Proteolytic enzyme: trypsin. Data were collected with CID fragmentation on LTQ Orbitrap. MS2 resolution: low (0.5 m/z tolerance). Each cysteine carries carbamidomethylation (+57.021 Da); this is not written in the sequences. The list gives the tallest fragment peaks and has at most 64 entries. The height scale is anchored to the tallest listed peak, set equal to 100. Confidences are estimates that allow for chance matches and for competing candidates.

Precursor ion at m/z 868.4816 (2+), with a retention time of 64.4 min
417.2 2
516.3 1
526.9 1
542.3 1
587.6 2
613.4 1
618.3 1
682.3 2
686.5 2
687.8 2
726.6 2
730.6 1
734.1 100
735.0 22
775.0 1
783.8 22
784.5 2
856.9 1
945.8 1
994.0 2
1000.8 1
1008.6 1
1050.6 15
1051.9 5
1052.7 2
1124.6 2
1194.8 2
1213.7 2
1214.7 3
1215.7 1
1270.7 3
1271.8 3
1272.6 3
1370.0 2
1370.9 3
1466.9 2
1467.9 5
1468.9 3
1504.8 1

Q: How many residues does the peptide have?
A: 16 residues.

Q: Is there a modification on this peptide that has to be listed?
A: No.

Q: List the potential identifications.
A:
1. VAVPVGYPNILAYFGR: 99%

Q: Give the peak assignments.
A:
y(5) 613.4
b(7) 686.5
y(13)^2 734.1
y(14)^2 783.8
y(9) 1050.6
b(12) 1194.8
y(10) 1213.7
y(11) 1270.7
y(11) M+1 1271.8
y(13) 1466.9

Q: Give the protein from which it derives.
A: Uncharacterized protein (ACA1_203710, L8GTS0), residues 145 to 160.